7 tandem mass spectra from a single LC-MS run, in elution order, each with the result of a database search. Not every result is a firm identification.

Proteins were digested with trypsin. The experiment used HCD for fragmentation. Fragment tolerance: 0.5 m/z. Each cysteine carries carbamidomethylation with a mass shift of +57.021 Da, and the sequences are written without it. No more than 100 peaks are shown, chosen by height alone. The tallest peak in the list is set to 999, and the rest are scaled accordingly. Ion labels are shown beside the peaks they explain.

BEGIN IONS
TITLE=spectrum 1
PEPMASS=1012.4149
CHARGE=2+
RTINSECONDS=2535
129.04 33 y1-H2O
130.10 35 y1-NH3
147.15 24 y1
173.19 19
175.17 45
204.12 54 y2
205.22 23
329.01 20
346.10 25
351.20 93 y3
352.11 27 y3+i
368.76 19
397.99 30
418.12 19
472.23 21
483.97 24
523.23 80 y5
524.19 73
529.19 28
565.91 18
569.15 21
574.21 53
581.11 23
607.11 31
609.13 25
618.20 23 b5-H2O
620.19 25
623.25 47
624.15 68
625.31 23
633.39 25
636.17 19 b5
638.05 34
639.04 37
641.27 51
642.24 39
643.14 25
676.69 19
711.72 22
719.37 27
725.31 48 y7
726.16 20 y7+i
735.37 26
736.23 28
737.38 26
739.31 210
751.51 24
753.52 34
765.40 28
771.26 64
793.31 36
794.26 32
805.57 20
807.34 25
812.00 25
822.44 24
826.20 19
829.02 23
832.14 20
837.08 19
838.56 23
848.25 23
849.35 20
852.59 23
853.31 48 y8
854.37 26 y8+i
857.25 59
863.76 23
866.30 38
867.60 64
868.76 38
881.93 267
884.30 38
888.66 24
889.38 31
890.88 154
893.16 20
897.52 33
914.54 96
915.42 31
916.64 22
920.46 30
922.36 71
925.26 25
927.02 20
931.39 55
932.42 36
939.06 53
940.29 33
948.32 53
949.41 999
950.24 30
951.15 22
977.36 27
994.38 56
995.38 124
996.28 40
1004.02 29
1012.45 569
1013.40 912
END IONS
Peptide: ECGCESGFKDKSDGDFGK with an M+1 precursor
Confidence: 90%

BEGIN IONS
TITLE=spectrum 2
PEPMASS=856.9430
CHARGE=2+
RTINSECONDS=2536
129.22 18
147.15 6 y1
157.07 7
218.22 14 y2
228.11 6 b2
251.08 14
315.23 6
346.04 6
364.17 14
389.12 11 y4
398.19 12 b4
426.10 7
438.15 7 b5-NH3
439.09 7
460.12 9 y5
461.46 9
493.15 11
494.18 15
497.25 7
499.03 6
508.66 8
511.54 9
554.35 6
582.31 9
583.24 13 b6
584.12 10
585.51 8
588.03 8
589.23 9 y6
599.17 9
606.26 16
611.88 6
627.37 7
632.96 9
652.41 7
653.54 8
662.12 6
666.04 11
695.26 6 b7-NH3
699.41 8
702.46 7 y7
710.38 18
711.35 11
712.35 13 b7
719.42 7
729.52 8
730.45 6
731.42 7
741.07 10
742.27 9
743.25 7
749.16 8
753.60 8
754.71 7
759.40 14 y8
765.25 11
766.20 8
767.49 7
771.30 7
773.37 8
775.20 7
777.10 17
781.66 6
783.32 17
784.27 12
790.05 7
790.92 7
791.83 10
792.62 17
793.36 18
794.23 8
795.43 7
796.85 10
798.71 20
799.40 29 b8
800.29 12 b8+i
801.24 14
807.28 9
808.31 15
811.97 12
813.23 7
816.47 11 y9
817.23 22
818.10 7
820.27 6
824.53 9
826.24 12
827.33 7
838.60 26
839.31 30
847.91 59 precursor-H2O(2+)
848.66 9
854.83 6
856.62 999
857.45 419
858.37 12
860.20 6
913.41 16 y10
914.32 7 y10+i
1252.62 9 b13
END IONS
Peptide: RAAVGQESPGGLEAGNAK with an M+1 precursor
Confidence: 99%

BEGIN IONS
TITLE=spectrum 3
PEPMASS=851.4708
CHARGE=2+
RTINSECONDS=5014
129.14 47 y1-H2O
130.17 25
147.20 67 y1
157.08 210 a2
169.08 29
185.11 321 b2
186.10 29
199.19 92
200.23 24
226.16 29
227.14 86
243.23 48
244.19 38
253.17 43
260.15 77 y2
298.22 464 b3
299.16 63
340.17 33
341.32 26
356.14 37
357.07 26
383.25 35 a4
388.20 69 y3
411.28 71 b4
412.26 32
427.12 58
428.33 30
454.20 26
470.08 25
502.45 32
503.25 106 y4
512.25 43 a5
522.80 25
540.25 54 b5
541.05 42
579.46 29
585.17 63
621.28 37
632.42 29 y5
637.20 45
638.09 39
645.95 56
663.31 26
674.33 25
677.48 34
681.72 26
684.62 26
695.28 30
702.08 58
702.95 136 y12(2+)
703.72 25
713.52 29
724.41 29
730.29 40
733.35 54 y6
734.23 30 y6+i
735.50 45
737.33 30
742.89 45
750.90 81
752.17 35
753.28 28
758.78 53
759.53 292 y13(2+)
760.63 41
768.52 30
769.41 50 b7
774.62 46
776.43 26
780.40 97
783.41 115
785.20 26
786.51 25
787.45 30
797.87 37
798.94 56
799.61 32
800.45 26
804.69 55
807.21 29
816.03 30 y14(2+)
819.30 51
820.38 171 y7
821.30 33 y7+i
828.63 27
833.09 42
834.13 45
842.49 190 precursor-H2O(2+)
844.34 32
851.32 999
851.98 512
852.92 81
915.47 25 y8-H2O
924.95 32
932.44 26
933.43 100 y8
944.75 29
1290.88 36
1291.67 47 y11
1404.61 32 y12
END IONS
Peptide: AILLENDLSTEN[Deamidated]KLK
Confidence: 98%

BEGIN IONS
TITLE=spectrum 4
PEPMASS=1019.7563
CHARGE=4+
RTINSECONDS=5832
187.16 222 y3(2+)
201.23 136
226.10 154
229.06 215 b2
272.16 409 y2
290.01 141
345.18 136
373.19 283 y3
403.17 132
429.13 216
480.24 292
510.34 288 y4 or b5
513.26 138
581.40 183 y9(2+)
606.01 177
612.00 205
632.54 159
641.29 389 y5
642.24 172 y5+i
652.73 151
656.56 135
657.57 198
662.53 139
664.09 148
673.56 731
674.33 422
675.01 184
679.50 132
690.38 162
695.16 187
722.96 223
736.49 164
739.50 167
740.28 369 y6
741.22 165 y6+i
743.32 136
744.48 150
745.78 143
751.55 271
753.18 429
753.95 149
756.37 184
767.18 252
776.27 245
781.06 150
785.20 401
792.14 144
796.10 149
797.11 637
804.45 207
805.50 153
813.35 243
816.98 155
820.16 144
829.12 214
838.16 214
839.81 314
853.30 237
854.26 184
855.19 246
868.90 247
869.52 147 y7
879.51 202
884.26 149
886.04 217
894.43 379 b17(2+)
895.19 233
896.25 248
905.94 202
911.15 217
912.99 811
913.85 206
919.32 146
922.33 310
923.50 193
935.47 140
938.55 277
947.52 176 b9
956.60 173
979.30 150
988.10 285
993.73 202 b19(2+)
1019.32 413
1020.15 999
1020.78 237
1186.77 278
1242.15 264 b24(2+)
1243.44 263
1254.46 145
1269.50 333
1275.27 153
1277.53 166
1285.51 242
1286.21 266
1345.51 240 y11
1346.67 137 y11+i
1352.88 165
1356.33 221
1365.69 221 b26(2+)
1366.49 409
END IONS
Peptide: EVLPASPRPDQSRPTGVPTPTSVLSCPSYEEVMHTPR with an M+1 precursor
Confidence: 99%

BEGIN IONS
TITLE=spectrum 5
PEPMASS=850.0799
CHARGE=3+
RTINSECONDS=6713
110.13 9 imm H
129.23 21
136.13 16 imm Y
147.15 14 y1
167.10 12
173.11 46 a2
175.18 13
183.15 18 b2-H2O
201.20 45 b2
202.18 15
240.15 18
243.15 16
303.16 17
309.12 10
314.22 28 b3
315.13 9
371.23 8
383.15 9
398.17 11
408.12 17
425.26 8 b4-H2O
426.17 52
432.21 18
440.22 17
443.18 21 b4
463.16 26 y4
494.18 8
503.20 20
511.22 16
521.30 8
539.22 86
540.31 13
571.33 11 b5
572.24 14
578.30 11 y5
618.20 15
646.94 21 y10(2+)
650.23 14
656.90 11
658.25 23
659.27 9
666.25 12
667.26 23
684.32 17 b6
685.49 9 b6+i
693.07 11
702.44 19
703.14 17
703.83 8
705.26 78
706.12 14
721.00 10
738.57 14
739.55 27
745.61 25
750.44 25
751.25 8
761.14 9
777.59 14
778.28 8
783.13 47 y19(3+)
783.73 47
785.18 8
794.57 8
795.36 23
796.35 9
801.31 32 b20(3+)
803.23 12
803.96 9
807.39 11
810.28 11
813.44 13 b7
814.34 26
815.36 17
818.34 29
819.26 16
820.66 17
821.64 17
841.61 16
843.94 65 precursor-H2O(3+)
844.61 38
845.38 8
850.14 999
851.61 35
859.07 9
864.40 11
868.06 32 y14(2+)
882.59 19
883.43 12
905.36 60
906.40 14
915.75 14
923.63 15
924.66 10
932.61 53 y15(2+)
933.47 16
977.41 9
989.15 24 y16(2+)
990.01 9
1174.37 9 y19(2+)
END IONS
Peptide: SLLEKLEEEALHEYREDSNDK with an M+1 precursor
Confidence: 99%

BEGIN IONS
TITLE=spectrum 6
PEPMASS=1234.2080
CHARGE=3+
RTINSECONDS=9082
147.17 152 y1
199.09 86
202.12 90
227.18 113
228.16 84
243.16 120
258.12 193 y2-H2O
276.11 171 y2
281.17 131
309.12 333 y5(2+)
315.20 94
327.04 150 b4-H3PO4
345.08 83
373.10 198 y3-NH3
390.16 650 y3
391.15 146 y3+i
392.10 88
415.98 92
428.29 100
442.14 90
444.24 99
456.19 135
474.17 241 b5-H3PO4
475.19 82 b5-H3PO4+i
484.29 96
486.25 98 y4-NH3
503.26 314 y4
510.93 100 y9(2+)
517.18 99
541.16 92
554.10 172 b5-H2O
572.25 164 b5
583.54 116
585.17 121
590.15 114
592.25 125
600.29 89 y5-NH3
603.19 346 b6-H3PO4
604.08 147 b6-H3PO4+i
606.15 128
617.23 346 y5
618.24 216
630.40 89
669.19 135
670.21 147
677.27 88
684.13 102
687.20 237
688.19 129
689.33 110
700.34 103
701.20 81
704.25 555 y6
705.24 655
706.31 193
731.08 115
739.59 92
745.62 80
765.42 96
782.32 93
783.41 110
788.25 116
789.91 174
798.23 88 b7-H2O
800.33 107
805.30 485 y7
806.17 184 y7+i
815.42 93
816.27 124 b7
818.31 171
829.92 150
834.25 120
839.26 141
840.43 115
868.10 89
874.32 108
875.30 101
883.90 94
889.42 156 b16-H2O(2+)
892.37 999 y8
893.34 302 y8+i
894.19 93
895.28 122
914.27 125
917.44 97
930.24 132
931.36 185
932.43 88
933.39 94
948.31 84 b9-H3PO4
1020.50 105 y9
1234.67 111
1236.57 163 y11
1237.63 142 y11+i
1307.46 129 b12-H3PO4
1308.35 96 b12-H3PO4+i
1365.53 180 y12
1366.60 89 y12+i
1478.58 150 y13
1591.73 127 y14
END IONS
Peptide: EGS[Phospho]AFEDDDM[Oxidation]LVSTTTSNLLLESEQSTSNLNEK
Confidence: 60%
Close rivals: EGSAFEDDDM[Oxidation]LVSTTTS[Phospho]NLLLESEQSTSNLNEK [15%]; EGSAFEDDDM[Oxidation]LVS[Phospho]TTTSNLLLESEQSTSNLNEK [10%]

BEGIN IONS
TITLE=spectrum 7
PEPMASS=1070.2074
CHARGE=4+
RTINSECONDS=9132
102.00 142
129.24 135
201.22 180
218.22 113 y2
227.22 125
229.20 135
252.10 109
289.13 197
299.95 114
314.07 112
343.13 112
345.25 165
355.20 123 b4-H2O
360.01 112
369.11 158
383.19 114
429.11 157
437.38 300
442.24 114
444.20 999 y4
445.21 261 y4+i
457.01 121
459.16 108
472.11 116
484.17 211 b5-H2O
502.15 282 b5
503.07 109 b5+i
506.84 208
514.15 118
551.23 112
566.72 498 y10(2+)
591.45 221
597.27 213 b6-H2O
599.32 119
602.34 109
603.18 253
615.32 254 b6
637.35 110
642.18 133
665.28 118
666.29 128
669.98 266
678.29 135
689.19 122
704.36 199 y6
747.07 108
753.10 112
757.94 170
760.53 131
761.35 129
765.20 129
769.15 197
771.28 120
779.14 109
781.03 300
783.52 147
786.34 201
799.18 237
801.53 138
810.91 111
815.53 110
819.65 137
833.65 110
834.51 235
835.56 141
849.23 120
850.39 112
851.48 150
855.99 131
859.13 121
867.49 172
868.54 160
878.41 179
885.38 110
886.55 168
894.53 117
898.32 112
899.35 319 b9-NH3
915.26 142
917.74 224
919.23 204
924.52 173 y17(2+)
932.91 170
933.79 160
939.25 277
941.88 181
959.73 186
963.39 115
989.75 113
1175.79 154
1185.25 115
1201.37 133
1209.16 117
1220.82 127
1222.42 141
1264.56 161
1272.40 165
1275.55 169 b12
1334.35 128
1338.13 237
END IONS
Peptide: TASLELGEDDDEQEDDDIEYFCQAVGEAPSEDLFPEAK with an M+1 precursor
Confidence: 90%